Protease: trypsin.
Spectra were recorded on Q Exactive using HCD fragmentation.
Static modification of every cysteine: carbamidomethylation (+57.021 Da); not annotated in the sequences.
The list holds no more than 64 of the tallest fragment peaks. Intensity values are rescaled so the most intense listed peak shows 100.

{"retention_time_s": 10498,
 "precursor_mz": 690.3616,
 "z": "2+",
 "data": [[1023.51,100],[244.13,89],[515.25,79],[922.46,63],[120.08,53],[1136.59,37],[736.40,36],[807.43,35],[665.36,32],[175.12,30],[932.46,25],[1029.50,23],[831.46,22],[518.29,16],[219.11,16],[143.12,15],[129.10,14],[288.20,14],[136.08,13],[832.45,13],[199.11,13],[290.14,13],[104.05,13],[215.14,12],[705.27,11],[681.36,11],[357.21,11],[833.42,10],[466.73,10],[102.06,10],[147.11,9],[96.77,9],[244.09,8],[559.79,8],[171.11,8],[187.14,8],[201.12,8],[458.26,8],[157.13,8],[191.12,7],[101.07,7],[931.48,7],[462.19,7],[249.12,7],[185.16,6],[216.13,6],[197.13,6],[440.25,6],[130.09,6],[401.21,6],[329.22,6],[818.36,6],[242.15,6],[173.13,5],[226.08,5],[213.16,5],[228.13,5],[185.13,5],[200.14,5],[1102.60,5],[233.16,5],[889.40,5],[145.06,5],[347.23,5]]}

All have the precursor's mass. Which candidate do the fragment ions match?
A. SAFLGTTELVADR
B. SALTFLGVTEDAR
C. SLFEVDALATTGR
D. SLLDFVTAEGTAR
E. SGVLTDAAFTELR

E
The b and y ion matches total 2 for A, 1 for B, 2 for C, 2 for D and 13 for E.

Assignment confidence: confident, 99%
Peaks accounted for: {"y1": 175.12, "y2": 288.20, "y4": 518.29, "y5": 665.36, "y6": 736.40, "y7": 807.43, "y8": 922.46, "y9": 1023.51, "y10": 1136.59, "b2": 145.06, "b3": 244.13, "b4": 357.21, "b5": 458.26, "y10-H2O^2": 559.79, "b5-H2O": 440.25, "a3": 216.13, "a4": 329.22, "parent-H2O^2": 681.36, "internal VL-CO": 185.16, "internal LT-CO": 187.14, "internal AF-CO": 191.12, "internal LT-H2O": 197.13, "internal VL": 213.16, "internal LT": 215.14, "internal AF": 219.11, "internal FT": 249.12, "Imm-E": 102.06, "Imm-F": 120.08}